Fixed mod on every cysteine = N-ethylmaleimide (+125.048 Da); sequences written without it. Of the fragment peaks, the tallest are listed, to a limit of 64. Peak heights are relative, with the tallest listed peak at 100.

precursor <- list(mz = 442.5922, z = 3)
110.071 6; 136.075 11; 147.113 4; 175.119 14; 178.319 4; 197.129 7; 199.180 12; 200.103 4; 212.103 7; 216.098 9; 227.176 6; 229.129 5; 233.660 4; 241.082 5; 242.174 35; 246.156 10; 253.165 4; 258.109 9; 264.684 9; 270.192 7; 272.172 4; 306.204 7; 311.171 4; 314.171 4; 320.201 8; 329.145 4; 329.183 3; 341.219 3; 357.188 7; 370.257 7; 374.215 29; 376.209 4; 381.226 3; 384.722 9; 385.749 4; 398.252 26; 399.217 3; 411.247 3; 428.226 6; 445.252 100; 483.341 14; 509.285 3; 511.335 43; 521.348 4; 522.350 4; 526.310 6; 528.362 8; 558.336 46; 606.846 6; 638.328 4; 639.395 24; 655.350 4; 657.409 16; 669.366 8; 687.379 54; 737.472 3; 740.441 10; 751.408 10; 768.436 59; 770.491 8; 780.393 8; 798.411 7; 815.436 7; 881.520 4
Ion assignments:
mz,ion
175.119,y1 +R
246.156,y2 +A
374.215,y3 +Q
445.252,y4 +A
558.336,y5 +L
687.379,y6 +E
815.436,y7 +Q
606.846,y10²⁺ +RQI
270.192,b2 +IR
398.252,b3 +Q
511.335,b4 +I
639.395,b5 +Q
320.201,b5²⁺
768.436,b6 +E
384.722,b6²⁺
881.520,b7 +L
229.129,y2-NH3
357.188,y3-NH3
428.226,y4-NH3
669.366,y6-H2O
798.411,y7-NH3
399.217,y7-H2O²⁺
253.165,b2-NH3
381.226,b3-NH3
751.408,b6-NH3
376.209,b6-NH3²⁺
370.257,a3
483.341,a4
740.441,a6
200.103,int(AQ)
258.109,int(QE)
314.171,int(ELA)
526.310,int(RQIQ)
Best candidate: IRQIQELAQAR, very strong
Elemental formula: C56H100N20O17
Monoisotopic mass: 1324.7575 Da
Precursor error: -2.1 ppm
Observed mass: 1324.755 Da

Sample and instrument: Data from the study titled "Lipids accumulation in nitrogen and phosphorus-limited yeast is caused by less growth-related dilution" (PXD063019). Organisms in this study: Yarrowia lipolytica and Rhodotorula toruloides. Conditions of this sample: strain: IFO0880; material: cells; method: label-free data-dependent acquisition, Orbitrap Fusion Lumos. Enzyme: trypsin. The experiment used HCD for fragmentation.